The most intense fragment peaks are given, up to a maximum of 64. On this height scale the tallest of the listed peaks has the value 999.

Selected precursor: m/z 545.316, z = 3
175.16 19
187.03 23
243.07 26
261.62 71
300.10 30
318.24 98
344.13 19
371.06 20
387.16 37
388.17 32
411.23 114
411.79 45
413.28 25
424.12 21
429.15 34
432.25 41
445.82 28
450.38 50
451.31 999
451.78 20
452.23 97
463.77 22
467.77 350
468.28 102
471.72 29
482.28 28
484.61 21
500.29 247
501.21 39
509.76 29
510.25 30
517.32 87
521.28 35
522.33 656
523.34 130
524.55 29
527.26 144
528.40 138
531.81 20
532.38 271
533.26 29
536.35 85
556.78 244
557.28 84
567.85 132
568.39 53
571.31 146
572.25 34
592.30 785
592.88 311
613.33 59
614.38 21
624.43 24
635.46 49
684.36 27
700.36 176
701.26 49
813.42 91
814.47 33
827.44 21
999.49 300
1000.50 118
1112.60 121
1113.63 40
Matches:
1. ISDALAELGELAK(+304.21)	0.99
Modified residues: a TMTpro tag on K13 | Chemical formula: C66[13C]7H125N15[15N]2O24 | Monoisotopic mass: 1632.9259 Da | Bonds covered: 8 of 12 | Organism: Streptomyces formicae | Order not shown by the fragments: I1-A4, G9-E10
Peak assignments:
- 318.24: y3²⁺
- 387.16: b4
- 411.23: y5²⁺
- 451.31: y1
- 467.77: y6²⁺
- 482.28: b5-H2O
- 500.29: b5
- 501.21: b5 M+1
- 522.33: y2
- 523.34: y2 M+1
- 532.38: y7²⁺
- 556.78: b11²⁺
- 567.85: y8²⁺
- 571.31: b6
- 572.25: b6 M+1
- 592.30: b12²⁺
- 624.43: y9²⁺
- 635.46: y3
- 700.36: b7
- 701.26: b7 M+1
- 813.42: b8
- 814.47: b8 M+1
- 999.49: b10
- 1000.50: b10 M+1
- 1112.60: b11
- 1113.63: b11 M+1

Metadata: This one is from Streptomyces formicae. Conditions of this sample: material: whole-cell biomass; medium: SFM agar; time: 5 days growth. Proteolysis: trypsin. Instrument = Orbitrap Eclipse; fragmentation = CID. Fragment m/z values are accurate only to about 0.5.